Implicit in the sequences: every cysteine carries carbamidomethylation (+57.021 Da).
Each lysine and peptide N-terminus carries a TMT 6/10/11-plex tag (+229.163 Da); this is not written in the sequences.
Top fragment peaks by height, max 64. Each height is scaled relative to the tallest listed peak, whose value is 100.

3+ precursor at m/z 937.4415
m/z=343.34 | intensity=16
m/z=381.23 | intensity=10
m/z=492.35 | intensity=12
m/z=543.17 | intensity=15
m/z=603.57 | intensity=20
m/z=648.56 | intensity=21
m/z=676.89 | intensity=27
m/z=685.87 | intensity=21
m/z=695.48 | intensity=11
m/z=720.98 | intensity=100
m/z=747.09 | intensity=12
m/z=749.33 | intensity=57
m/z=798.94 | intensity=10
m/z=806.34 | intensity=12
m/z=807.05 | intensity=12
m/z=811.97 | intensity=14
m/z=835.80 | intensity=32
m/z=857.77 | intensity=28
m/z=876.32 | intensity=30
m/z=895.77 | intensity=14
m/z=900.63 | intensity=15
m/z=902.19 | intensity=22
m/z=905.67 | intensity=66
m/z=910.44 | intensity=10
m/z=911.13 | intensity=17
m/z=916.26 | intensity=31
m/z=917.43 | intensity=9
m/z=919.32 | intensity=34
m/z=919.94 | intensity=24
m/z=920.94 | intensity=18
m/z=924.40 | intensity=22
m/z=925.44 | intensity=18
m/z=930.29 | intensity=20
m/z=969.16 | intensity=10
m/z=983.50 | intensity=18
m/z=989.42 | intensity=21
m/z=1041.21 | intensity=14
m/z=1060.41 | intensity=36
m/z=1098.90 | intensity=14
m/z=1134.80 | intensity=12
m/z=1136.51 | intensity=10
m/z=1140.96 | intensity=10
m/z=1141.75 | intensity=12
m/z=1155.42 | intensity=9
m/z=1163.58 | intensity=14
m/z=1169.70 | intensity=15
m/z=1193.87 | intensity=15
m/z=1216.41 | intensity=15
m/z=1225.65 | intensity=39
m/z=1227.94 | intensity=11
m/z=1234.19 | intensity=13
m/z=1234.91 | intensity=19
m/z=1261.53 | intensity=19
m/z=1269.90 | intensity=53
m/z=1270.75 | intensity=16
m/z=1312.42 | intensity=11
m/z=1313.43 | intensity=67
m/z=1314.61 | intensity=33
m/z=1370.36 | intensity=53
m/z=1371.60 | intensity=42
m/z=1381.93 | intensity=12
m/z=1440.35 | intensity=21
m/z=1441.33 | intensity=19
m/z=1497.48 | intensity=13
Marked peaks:
543.17	y(5)
720.98	y(16)(2+)
747.09	y(7)
749.33	y(17)(2+)
835.80	y(19)(2+)
876.32	b(15)(2+)
911.13	b(16)(2+)
983.50	b(6)
989.42	y(11)
1060.41	y(12)
1134.80	b(22)(2+)
1225.65	b(24)-18(2+)
1234.91	b(24)(2+)
1269.90	b(25)(2+)
1313.43	b(10)
1314.61	b(10) iso1
1370.36	b(11)
1440.35	y(16)
1441.33	y(16) iso1
1497.48	y(17)
Rank 1: SMFLQM[Oxidation]GTTAGPPGEAGGGAGM[Oxidation]AEAPR
Confidence in the match: 50%
Other possibilities: SM[Oxidation]FLQMGTTAGPPGEAGGGAGM[Oxidation]AEAPR, 40%
Positional isomers that this scan does not fully resolve.
From protein: Neurabin-2 (Ppp1r9b, Q6R891)
Residues: 59-85
Species: Mus musculus
Neutral mass: 2809.303 Da

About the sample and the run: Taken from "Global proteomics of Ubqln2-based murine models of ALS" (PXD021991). The study's record names Homo sapiens and Mus musculus. Enzyme used for proteolysis: trypsin. Fragmentation = CID. MS2 resolution: low (0.5 m/z tolerance).